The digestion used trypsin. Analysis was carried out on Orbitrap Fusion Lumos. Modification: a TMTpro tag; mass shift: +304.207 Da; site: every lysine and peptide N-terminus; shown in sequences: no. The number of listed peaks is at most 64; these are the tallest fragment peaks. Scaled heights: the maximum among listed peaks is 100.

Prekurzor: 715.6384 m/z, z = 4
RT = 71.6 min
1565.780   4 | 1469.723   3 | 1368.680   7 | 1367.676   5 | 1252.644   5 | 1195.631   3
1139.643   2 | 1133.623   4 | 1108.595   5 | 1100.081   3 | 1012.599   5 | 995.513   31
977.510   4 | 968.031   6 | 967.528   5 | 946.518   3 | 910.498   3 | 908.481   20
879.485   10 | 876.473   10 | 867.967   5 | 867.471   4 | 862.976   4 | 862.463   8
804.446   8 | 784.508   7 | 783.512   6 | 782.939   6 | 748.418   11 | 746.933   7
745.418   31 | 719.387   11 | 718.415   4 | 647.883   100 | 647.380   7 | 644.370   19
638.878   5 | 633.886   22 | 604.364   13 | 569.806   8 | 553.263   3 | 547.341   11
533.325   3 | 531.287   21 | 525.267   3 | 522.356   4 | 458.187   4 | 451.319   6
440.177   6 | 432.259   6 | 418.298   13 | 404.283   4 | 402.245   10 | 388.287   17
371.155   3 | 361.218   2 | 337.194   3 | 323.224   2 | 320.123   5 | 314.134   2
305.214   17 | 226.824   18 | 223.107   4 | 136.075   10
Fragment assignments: 402.245 -> y3; 531.287 -> y4; 644.370 -> y5; 745.418 -> y6; 908.481 -> y7; 995.513 -> y8; 1108.595 -> y9; 1195.631 -> y10; 1252.644 -> y11; 1367.676 -> y12; 1565.780 -> y14; 418.298 -> b1; 547.341 -> b2; 604.364 -> b3; 748.418 -> b5; 862.463 -> b6; 647.883 -> b7++; 746.933 -> b9++; 804.446 -> b10++; 876.473 -> b12++; 977.510 -> y8-H2O; 638.878 -> b7-H2O++; 867.471 -> b12-H2O++; 867.967 -> b12-NH3++; 967.528 -> b14-H2O++; 1100.081 -> b16-NH3++; 314.134 -> int. PTN(+0.98); 371.155 -> int. PTN(+0.98)G; 458.187 -> int. PTN(+0.98)GS; 136.075 -> Imm-Y; 305.214 -> whole tag; 968.031 -> b14-H2O++ isotope; 1368.680 -> y12 isotope
Best hit: IEGSGNKPTN(+0.98)GSLSYTLENLR (confidence 0.99)
Mods: deamidation on N10 | Monoisotopic mass: 2858.5271 Da | Backbone bonds with an ion: 16 of 20 | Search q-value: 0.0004 | Precursor neutral mass: 2858.524 Da